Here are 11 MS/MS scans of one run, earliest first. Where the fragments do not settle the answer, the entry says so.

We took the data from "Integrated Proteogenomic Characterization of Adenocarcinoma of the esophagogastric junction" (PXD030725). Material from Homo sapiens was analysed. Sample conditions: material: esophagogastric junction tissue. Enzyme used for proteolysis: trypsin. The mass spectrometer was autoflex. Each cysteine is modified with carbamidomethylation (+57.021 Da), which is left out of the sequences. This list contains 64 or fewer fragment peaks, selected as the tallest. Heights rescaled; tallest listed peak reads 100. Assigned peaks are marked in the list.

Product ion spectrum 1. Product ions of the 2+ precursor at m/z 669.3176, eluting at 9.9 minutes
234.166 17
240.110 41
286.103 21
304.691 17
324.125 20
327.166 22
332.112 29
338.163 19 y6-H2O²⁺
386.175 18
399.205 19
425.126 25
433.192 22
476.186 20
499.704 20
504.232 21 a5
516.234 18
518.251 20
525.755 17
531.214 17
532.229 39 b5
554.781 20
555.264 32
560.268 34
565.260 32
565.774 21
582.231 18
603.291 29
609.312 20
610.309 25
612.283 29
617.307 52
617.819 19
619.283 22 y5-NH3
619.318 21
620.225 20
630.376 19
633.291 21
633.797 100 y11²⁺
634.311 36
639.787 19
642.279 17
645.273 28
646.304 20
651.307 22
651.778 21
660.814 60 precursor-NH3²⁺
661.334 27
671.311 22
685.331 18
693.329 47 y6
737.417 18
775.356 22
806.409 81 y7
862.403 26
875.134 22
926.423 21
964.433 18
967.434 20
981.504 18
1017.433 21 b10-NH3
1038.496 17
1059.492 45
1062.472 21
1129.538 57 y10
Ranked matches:
1. AHADHIGQGFER (prob. 0.90)
Modified residues: none
Molecular formula: C57H84N20O18
Calculated monoisotopic mass: 1336.6272 Da
Bond coverage: 4 of 11
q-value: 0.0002
Precursor neutral mass: 1336.621 Da

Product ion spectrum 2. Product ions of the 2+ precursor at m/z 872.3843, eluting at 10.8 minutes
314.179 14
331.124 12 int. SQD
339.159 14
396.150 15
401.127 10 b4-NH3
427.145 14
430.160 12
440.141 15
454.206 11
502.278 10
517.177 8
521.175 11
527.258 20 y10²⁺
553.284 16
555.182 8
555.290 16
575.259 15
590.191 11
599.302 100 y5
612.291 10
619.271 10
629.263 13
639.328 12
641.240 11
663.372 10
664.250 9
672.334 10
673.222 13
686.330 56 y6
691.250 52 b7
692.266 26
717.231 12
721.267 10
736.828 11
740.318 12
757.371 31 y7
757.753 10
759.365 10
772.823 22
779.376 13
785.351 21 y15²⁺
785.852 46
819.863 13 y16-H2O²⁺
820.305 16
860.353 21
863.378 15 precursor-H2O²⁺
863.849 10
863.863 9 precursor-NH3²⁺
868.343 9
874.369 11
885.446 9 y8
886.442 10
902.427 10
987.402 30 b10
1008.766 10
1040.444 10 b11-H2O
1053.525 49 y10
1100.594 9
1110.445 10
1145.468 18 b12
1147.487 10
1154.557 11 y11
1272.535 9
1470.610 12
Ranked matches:
1. SSQDGDTPAQASPPEEK (prob. 0.90)
Modified residues: none
Molecular formula: C70H110N20O32
Calculated monoisotopic mass: 1742.7595 Da
Bond coverage: 7 of 16
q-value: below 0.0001
Precursor neutral mass: 1742.754 Da

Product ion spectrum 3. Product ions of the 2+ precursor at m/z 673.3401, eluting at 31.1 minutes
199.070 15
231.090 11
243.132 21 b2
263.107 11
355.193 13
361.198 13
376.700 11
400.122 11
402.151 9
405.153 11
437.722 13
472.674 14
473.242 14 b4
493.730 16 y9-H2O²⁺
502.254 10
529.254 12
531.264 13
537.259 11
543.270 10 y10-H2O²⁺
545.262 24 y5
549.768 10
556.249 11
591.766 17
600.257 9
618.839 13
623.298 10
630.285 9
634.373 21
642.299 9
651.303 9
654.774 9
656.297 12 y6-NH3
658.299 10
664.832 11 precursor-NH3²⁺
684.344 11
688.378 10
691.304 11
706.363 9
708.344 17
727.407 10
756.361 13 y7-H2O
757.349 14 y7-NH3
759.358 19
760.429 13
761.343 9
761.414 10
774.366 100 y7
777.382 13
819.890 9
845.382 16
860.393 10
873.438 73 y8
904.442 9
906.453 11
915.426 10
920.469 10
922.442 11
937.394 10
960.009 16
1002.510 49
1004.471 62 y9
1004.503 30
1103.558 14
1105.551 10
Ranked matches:
1. EIVMVTQGPSER (prob. 0.90)
Modified residues: none
Molecular formula: C56H96N16O20S
Calculated monoisotopic mass: 1344.6708 Da
Bond coverage: 5 of 11
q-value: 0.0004
Precursor neutral mass: 1344.666 Da

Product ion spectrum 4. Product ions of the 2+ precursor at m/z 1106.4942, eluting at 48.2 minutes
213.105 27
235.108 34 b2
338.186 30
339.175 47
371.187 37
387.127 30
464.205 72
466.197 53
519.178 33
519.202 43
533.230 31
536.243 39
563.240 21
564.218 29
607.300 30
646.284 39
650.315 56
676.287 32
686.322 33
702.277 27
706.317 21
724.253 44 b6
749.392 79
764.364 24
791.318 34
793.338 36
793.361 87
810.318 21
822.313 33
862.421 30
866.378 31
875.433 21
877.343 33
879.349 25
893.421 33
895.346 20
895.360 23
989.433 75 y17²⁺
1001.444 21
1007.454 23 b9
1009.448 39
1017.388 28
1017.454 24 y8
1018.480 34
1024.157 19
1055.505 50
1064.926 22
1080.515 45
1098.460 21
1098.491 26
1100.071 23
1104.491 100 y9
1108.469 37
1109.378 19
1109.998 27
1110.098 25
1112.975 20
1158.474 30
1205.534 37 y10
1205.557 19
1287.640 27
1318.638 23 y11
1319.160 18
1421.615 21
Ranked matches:
1. FSEEACAVLTSPTFEACHR (prob. 0.90)
Modified residues: only the fixed ones
Molecular formula: C94H142N26O32S2
Calculated monoisotopic mass: 2210.9725 Da
Bond coverage: 6 of 18
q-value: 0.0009
Precursor neutral mass: 2210.974 Da

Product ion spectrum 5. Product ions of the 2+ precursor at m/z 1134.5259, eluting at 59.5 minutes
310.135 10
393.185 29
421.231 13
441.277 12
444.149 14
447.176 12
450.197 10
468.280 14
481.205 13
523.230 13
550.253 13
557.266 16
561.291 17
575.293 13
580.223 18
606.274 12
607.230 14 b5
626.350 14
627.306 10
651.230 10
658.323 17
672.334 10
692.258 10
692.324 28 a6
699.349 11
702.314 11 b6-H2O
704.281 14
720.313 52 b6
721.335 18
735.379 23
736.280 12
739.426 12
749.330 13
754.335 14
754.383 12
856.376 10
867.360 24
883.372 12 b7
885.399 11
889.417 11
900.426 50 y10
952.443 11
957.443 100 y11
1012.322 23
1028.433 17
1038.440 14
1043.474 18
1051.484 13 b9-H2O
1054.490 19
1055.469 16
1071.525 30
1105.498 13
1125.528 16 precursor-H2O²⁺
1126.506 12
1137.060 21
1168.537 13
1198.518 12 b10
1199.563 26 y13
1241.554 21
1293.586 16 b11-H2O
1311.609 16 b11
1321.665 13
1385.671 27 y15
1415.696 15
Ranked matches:
1. AENYELYSVELGPGPGGDMAAK (prob. 0.90)
Modified residues: none
Molecular formula: C99H150N24O35S
Calculated monoisotopic mass: 2267.0416 Da
Bond coverage: 7 of 21
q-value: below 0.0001
Precursor neutral mass: 2267.037 Da

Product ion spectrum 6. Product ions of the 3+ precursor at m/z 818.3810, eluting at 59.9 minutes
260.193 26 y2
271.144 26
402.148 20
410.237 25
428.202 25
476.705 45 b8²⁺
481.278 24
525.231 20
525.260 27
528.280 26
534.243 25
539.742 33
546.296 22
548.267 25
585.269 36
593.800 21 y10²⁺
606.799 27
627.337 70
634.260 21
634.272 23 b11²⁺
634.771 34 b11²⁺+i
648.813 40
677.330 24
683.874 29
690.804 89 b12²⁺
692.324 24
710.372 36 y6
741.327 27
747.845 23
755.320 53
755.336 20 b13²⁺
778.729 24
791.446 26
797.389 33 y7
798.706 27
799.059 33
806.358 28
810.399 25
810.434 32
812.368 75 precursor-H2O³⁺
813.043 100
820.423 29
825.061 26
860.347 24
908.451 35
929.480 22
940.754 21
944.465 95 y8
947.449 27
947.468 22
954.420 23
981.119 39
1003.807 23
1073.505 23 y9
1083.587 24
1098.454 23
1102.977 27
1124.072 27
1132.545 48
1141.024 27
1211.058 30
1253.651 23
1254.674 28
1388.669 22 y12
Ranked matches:
1. HIDCHTTSISDLEFSSDFTLK (prob. 0.90)
Modified residues: only the fixed ones
Molecular formula: C106H161N27O38S
Calculated monoisotopic mass: 2452.1217 Da
Bond coverage: 8 of 20
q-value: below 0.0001
Precursor neutral mass: 2452.121 Da

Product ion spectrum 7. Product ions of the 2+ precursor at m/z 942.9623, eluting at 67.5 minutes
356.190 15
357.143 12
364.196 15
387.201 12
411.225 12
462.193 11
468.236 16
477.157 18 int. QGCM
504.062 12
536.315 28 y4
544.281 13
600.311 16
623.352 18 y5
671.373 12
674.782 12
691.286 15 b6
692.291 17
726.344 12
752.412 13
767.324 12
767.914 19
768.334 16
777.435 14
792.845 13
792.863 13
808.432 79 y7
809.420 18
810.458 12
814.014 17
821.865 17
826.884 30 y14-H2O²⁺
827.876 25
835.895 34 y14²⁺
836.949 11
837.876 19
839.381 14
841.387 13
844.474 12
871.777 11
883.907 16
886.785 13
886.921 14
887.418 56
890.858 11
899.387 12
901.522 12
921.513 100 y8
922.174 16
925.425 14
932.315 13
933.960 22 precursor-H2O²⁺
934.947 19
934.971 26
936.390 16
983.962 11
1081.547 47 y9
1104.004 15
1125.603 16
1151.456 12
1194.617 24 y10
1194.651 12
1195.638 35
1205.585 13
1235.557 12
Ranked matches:
1. LTQGCMLCLGQSTFLR (prob. 0.90)
Modified residues: only the fixed ones
Molecular formula: C79H133N23O24S3
Calculated monoisotopic mass: 1883.9056 Da
Bond coverage: 7 of 15
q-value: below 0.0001
Precursor neutral mass: 1883.910 Da

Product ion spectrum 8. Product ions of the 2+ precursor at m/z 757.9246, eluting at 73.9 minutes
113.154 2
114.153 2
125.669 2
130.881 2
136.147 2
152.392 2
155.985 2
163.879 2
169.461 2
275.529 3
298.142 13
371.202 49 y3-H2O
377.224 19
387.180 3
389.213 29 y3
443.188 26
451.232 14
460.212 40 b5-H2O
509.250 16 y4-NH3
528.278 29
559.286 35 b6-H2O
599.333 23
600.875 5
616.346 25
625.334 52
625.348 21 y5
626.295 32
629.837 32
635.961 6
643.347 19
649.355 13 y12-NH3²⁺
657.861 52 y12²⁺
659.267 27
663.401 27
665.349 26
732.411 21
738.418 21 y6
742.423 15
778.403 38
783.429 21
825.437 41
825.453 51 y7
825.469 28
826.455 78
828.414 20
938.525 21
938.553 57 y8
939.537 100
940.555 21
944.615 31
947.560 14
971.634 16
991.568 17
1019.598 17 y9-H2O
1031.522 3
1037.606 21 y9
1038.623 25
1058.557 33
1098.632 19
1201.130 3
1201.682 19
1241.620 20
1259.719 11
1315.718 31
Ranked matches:
1. SLGGYVLSLVHDVR (prob. 0.99)
Modified residues: none
Molecular formula: C68H111N19O20
Calculated monoisotopic mass: 1513.8253 Da
Bond coverage: 7 of 13
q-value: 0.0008
Precursor neutral mass: 1513.835 Da

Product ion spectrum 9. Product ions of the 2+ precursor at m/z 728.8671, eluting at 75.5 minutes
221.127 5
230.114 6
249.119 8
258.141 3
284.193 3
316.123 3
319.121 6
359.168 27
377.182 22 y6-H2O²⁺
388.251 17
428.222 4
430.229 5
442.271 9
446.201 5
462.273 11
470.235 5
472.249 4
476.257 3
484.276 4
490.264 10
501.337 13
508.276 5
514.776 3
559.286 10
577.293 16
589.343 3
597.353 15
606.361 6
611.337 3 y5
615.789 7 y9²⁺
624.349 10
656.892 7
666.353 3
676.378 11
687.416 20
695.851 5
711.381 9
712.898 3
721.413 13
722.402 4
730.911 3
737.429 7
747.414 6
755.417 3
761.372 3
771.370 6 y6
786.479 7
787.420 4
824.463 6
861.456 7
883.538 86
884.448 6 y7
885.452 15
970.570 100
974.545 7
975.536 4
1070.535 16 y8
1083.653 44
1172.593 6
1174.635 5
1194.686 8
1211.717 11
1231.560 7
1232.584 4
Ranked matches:
1. LLCWLCTLSYK (prob. 0.90)
Modified residues: only the fixed ones
Molecular formula: C67H105N15O17S2
Calculated monoisotopic mass: 1455.7254 Da
Bond coverage: 5 of 10
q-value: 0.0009
Precursor neutral mass: 1455.720 Da

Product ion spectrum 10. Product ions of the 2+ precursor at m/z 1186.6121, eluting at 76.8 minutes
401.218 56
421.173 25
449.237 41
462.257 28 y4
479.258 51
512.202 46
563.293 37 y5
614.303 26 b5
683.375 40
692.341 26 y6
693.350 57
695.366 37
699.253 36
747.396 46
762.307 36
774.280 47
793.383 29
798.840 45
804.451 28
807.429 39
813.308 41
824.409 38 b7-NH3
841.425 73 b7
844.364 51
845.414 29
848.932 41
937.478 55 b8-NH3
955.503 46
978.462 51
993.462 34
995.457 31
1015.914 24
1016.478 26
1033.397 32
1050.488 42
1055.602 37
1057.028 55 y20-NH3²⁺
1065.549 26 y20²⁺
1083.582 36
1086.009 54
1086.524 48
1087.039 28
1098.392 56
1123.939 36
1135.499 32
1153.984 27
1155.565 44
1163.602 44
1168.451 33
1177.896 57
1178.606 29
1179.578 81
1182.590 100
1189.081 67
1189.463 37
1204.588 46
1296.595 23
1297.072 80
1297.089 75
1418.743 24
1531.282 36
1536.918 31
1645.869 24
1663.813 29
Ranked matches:
1. IEELENLLQQGGSGVIETDLSK (prob. 0.90)
Modified residues: none
Molecular formula: C101H170N26O39
Calculated monoisotopic mass: 2371.2118 Da
Bond coverage: 6 of 21
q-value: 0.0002
Precursor neutral mass: 2371.210 Da

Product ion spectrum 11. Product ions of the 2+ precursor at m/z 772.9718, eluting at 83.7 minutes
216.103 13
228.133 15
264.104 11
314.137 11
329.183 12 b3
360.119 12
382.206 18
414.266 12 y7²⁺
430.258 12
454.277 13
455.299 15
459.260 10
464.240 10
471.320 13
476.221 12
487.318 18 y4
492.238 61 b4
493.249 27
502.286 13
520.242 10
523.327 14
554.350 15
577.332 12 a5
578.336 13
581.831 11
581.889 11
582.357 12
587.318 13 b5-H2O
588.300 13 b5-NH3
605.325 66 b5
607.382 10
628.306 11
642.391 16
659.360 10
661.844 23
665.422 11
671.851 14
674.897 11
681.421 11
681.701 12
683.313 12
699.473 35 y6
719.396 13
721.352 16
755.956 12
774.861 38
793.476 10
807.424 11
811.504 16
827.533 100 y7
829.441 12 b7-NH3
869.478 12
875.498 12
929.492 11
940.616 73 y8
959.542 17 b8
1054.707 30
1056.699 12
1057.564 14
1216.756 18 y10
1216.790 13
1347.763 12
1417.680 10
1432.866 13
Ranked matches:
1. LSQYLLQLVQVLK (prob. 0.65)
2. LSQYLIQLVQVLK (prob. 0.35)
The I/L forms fit the peaks equally well.
Precursor neutral mass: 1543.929 Da